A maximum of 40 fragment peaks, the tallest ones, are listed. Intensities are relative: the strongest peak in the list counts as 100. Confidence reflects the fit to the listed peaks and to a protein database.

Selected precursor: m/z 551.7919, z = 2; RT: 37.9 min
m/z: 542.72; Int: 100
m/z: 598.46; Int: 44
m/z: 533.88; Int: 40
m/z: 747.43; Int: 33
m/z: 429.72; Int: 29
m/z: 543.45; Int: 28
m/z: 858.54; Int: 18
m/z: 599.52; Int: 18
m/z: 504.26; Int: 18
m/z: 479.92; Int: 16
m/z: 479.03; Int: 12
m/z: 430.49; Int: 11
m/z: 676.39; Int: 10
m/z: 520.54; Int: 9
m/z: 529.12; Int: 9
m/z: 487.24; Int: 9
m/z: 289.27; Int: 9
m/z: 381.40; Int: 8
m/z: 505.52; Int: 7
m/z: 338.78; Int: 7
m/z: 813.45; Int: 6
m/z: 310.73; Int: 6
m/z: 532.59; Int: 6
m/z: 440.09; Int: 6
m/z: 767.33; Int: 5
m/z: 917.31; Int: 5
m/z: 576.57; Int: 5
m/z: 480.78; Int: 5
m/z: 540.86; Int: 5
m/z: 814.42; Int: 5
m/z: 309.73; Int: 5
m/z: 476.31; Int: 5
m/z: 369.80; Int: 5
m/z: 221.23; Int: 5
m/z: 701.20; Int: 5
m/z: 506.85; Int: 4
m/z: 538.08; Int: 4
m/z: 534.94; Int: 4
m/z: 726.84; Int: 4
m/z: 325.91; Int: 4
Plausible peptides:
- AGDPYPVINR picked at isotope +1 (confidence 80%)
- ANGIASLEEAK (confidence 15%)
The fragments do not clearly separate these candidates.
Matched peaks for the first candidate:
- 289.27: y2
- 598.46: y5
- 381.40: y6++
- 858.54: y7
- 429.72: y7++
- 504.26: b5
- 813.45: b8
- 506.85: y9-H2O++
- 476.31: a5
- 487.24: y8++ or b5-NH3
- 542.72: precursor-H2O++
- 599.52: y5 M+1

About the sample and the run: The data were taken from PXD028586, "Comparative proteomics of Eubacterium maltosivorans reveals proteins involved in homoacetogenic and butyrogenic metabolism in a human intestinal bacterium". The sample material stems from Eubacterium maltosivorans. Cells harvested at late exponential phase; in-stage-tip preparation with DTT reduction, acrylamide alkylation, on-tip trypsin digestion on C18 membranes; nanoLC-MS/MS on an LTQ-Orbitrap XL. Protease for the digest: trypsin. Method used for fragmentation: CID. Expect fragment mass errors of up to 0.5 m/z.